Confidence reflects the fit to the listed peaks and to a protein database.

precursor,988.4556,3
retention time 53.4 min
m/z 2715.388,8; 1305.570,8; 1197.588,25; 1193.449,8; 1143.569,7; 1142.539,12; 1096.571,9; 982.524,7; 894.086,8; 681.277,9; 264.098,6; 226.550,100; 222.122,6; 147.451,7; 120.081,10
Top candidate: APANPDDPGEGDGFAGQAVTNSNEGHGLLR [0.60]
Neutral mass: 2962.345 Da
Fragment ions:
m/z 1197.588: y11
m/z 120.081: F immonium
m/z 681.277: b7
m/z 1096.571: y10
m/z 1305.570: y26^2
m/z 1193.449: b13
m/z 982.524: y9
m/z 222.122: b3-18

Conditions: The analysed material came from Fomitopsis pinicola. The peptides come from proteins digested with trypsin. Measurements were performed with Orbitrap Exploris 480 as the instrument.